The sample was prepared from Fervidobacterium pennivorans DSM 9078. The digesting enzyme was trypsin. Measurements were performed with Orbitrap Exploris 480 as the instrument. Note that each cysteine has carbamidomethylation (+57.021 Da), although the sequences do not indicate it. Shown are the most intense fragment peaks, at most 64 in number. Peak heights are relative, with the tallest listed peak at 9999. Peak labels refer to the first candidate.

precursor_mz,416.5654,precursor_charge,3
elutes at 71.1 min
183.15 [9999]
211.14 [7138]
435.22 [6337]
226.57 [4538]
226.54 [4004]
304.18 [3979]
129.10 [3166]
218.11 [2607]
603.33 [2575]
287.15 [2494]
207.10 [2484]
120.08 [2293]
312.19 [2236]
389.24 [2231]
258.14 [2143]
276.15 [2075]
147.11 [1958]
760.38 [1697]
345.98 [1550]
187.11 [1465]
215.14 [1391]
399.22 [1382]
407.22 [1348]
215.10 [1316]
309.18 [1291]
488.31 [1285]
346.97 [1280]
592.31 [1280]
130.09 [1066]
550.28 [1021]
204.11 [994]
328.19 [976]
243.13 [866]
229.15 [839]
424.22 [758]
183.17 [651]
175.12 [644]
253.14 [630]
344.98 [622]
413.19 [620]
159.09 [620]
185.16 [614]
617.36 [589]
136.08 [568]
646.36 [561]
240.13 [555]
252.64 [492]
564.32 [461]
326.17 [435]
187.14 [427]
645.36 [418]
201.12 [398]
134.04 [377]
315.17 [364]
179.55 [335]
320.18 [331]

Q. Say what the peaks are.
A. 147.11 [y1] | 276.15 [y2] | 389.24 [y3] | 488.31 [y4] | 603.33 [y5] | 304.18 [b2] | 435.22 [b3] | 218.11 [b3^2+] | 760.38 [b6] | 129.10 [y1-18] | 130.09 [y1-17] | 258.14 [y2-18] | 287.15 [b2-17] | 407.22 [a3] | 326.17 [internal PLD] | 328.19 [internal LDV] | 120.08 [imm(F)]

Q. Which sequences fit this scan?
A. FRMPLDVLEK, firm, 99%

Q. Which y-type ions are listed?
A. y1, y2, y3, y4 and y5.

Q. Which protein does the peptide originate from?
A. Acetamidase/formamidase (Ferpe_0150, H9U9W0), residues 286 to 295.

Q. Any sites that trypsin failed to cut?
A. Missed cleavages: 1; C-terminal to R2.

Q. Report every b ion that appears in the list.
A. b2, b3 and b6.